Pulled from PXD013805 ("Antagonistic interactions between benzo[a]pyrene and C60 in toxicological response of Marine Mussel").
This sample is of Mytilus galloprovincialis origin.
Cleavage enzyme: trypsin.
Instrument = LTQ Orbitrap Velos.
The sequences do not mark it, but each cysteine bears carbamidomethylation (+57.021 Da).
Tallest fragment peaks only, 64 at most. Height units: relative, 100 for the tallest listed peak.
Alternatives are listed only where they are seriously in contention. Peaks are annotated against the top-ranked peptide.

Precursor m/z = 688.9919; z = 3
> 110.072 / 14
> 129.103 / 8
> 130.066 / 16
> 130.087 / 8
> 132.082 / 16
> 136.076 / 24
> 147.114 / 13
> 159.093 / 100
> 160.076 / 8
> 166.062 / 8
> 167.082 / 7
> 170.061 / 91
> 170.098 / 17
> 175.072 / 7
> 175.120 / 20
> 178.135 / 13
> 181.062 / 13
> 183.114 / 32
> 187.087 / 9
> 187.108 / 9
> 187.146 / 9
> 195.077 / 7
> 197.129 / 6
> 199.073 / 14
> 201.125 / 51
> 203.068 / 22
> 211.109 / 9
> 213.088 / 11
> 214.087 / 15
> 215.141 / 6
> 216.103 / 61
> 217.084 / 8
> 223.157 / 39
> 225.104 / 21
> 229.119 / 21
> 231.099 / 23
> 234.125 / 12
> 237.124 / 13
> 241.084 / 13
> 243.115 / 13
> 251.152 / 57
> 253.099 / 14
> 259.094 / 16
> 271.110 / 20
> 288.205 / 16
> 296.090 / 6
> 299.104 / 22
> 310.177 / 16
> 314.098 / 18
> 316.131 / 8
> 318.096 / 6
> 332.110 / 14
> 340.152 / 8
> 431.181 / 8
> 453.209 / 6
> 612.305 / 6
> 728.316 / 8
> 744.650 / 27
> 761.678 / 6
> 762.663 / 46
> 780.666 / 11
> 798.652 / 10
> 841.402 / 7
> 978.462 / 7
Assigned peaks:
  147.11 y1
  310.18 y2
  728.32 y6
  841.40 y7
  978.46 y8
  316.13 b2
  129.10 y1-H2O
  130.09 y1-NH3
  110.07 immonium H
  136.08 immonium Y
  159.09 immonium W
Peptide: WEEVESDVLHLSDDTYK
Match confidence: 90%
Calculated monoisotopic mass: 2063.9324 Da; Intensity explained: 18%; Bond coverage: 6 of 16; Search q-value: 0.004; Protein match: Protein disulfide isomerase family A, member 5 (MGAL_10B034982, A0A8B6H751); Location: 50-66